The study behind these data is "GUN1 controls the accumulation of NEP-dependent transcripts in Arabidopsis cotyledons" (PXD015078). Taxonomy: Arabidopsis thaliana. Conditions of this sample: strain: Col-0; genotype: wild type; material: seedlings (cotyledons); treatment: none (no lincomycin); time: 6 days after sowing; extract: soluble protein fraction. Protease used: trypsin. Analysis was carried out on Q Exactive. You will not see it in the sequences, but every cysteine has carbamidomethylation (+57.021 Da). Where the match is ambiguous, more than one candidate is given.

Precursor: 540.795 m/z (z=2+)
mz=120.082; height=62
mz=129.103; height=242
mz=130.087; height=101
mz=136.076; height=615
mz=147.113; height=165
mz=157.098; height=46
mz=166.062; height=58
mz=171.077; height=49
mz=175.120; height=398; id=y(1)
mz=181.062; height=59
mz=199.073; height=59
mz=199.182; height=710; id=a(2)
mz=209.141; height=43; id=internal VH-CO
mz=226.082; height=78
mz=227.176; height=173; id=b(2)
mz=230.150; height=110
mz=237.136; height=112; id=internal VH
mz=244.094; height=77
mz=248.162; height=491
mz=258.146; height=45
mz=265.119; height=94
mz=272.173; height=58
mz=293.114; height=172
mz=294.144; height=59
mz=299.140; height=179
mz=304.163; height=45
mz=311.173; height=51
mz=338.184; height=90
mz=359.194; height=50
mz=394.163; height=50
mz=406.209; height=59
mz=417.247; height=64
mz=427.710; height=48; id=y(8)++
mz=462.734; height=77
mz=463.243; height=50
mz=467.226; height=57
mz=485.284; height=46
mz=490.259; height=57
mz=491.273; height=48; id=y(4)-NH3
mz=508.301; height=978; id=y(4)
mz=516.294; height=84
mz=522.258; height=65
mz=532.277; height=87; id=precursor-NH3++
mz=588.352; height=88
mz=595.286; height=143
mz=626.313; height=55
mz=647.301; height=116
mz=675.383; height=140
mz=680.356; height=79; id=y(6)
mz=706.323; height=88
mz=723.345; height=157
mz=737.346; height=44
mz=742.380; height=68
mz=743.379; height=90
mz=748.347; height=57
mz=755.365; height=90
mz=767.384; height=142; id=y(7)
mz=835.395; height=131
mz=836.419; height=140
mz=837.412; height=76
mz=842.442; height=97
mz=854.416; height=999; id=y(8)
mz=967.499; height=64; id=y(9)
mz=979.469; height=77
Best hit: IISSGDPVHR (0.99)
Calculated mass: 1079.5724 Da
Bond coverage: 6 of 9
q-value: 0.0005